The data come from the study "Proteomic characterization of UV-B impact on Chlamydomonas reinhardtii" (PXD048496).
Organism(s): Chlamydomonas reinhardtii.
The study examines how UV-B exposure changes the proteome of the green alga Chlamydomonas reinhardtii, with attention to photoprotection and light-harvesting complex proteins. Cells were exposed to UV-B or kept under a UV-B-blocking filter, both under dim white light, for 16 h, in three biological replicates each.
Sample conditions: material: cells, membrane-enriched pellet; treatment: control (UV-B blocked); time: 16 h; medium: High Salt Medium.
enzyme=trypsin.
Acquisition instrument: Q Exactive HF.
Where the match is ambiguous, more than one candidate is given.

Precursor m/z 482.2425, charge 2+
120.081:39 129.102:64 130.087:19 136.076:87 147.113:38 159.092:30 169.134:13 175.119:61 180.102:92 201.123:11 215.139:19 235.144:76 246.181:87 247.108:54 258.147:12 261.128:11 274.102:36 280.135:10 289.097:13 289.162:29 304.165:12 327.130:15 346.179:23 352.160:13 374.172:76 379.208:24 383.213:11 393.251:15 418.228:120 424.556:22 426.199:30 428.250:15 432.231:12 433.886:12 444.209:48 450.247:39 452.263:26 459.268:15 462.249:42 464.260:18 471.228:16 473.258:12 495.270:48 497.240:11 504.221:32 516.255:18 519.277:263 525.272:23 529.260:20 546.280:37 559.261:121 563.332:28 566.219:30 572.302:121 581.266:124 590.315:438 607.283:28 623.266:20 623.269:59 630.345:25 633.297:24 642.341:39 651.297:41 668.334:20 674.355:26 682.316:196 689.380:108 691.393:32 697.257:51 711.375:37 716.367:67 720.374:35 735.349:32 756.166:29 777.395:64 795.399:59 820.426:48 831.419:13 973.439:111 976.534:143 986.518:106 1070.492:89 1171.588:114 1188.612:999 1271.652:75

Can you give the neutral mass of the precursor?
Applying (m/z − 1.00728) × 2 yields 962.470 Da.

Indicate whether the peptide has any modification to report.
Yes. What should be reported: cyclisation to pyroglutamate on the N-terminus.

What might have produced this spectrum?
(pyro)-QYVATGDVK
Estimated probability: 99%

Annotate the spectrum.
147.113 -> y1, 246.181 -> y2, 418.228 -> y4, 519.277 -> y5, 590.315 -> y6, 689.380 -> y7, 374.172 -> b3, 129.102 -> y1-H2O, 130.087 -> y1-NH3, 572.302 -> y6-H2O, 247.108 -> a2, 346.179 -> a3, 274.102 -> int. TGD, 136.076 -> imm(Y)

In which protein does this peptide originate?
Uncharacterized protein (CHLRE_03g164000v5, A8IFN3), residues 183 to 191.